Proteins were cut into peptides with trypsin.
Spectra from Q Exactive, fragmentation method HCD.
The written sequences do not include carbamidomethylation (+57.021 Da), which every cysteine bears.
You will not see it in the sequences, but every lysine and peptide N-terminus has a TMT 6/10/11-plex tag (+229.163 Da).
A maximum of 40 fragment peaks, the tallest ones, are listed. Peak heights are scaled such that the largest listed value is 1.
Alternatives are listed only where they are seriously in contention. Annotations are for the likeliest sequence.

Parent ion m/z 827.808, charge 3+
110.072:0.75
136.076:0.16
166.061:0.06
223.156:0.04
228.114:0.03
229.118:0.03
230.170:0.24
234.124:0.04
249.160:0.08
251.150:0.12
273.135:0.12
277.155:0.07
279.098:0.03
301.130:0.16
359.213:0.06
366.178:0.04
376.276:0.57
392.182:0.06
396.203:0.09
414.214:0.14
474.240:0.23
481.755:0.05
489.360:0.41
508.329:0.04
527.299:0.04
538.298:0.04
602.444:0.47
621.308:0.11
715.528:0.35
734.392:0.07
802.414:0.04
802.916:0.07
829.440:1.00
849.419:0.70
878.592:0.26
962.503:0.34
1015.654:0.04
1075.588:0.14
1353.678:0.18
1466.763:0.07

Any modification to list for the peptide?
No, there is none to report.

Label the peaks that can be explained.
110.07 -> immonium H, 136.08 -> immonium Y, 223.16 -> int(IH-CO), 229.12 -> int(LD), 230.17 -> tag ion, 249.16 -> int(LY-CO), 251.15 -> int(IH), 273.14 -> int(HY-CO), 277.16 -> int(LY), 279.10 -> int(YD), 301.13 -> int(HY), 359.21 -> b1, 366.18 -> int(DIH), 376.28 -> y1, 392.18 -> int(LYD), 414.21 -> int(IHY), 474.24 -> b2, 489.36 -> y2, 508.33 -> y6++, 527.30 -> int(IHYI), 602.44 -> y3, 621.31 -> b3, 715.53 -> y4, 734.39 -> b4, 802.41 -> b11++, 802.92 -> b11++ isotope, 849.42 -> b5, 878.59 -> y5, 962.50 -> b6, 1015.65 -> y6, 1075.59 -> b7, 1353.68 -> b9, 1466.76 -> b10

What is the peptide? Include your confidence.
1. EDFLDILYDIHYILIK, 0.99